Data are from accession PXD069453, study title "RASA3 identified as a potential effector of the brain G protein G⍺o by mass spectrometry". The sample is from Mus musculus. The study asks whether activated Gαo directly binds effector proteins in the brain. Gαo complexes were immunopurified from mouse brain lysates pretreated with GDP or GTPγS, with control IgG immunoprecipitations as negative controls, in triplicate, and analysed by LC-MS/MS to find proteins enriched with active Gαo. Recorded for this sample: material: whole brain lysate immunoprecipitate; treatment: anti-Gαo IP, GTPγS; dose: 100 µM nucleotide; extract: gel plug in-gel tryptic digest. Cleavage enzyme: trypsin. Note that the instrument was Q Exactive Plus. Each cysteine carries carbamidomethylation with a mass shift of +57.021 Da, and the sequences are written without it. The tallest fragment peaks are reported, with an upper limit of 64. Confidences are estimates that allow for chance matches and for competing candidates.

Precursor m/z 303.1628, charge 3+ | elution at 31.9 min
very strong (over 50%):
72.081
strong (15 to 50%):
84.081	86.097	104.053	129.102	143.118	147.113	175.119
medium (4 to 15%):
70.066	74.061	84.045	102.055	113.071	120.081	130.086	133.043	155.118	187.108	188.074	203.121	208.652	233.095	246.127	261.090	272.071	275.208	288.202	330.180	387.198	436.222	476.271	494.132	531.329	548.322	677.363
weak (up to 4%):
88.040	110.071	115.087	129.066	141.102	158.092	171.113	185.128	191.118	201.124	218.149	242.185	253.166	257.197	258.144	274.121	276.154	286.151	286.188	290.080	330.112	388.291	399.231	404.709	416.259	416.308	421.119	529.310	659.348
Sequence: VMECLKK, probability 0.99
Calculated mass: 906.4667 Da
Mass error: -0.1 ppm
Matched intensity: 68%
Bonds covered: 6 of 6
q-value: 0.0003
Organism: Mus musculus
Observed mass: 906.467 Da
Identified fragments:
mz,ion
72.081,Imm-V
104.053,Imm-M
86.097,Imm-L/I
129.102,y1-H2O
84.081,Imm-K-NH3
147.113,y1
548.322,y4
677.363,y5
130.086,y1-NH3
233.095,internal-ME-CO
84.045,Imm-E-H2O
275.208,y2
203.121,a2
246.127,internal-CL-CO
133.043,Imm-C(cam)
272.071,internal-EC-H2O
330.180,y5-H2O²⁺
102.055,Imm-E
261.090,internal-ME
74.061,y1²⁺
242.185,internal-LK
388.291,y3
274.121,internal-CL
290.080,internal-EC
421.119,internal-MEC
404.709,y6²⁺
659.348,y5-H2O
257.197,y2-H2O